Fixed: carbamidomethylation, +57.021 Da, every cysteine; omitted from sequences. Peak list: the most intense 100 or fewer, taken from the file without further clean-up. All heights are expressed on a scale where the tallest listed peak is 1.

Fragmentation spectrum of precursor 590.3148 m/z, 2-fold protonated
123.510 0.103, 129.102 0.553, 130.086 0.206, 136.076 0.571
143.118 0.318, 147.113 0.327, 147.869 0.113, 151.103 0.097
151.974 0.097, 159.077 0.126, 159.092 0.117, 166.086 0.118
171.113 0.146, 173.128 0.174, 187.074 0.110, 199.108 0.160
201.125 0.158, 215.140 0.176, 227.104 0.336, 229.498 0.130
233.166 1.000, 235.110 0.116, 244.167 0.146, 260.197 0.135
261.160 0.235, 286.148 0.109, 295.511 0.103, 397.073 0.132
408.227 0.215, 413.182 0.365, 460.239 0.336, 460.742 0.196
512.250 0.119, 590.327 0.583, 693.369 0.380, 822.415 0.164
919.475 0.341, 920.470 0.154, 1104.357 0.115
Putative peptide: FLPEWVFNK
Certainty: very high, 99%
PTMs: none | Formula: C60H82N12O13 | Share of listed intensity explained: 56% | Cleavages seen: 6 of 8
Assigned peaks:
a2	233.17
y1-H2O	129.10
y5	693.37
int PEW	413.18
b7	919.48
y7++	460.24
int PE	227.10
y1	147.11
b2	261.16
y3	408.23
y1-NH3	130.09
y7++ M+1	460.74
y6	822.42
int PE-CO	199.11
int PEWV	512.25
imm W	159.09

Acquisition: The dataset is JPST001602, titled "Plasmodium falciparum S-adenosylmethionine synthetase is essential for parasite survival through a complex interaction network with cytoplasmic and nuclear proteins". Protease used: trypsin. MS/MS fragmentation: HCD.